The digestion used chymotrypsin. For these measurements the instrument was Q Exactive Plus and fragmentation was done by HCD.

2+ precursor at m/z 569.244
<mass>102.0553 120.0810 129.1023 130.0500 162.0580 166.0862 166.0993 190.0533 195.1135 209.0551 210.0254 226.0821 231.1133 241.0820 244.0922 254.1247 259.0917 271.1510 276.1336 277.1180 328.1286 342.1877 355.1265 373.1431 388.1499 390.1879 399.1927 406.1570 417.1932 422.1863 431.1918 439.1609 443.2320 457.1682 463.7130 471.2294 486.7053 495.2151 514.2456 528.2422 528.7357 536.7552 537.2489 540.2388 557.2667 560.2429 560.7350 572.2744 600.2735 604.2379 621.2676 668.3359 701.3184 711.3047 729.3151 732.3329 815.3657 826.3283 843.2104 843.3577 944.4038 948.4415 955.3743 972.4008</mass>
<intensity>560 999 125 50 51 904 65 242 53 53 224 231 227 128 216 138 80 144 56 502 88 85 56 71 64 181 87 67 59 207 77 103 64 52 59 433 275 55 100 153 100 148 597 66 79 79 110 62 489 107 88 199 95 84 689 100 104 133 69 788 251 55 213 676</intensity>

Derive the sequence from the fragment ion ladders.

The neutral mass of the precursor (m/z 569.244, 2+) is 1136.473 Da.

Beginning at a proton (1.007), read the b ions from the N-terminus:
b2 271.1510: +270.1437 = a gap that could be N + R
b3 342.1877: +71.0367 = A
b4 471.2294: +129.0417 = E
b5 600.2735: +129.0441 = E
b6 729.3151: +129.0416 = E
b7 843.3577: +114.0426 = N
b8 972.4008: +129.0431 = E
Delta mass, final b ion to full peptide (MH+ minus water): 147.07 = F

So far the sequence reads [270.1437 Da]AEEENEF, with masses in place of the unread parts.

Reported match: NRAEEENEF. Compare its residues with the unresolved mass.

270.1437: NR, 270.144 by calculation
The whole peptide comes to 1136.473 Da, against 1136.473 measured.

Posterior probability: 0.99
Labelled peaks: 166.0862 = y1 | 271.1510 = b2 | 342.1877 = b3 | 471.2294 = b4 | 600.2735 = b5 | 729.3151 = b6 | 843.3577 = b7 | 422.1863 = b7++ | 972.4008 = b8 | 486.7053 = b8++ | 277.1180 = y2-H2O | 254.1247 = b2-NH3 | 711.3047 = b6-H2O | 826.3283 = b7-NH3 | 955.3743 = b8-NH3 | 572.2744 = a5 | 701.3184 = a6 | 815.3657 = a7 | 944.4038 = a8 | 560.2429 = precursor-H2O++ | 560.7350 = precursor-NH3++ | 226.0821 = internal-EN-H2O | 241.0820 = internal-EE-H2O | 244.0922 = internal-EN | 259.0917 = internal-EE | 102.0553 = Imm-E | 120.0810 = Imm-F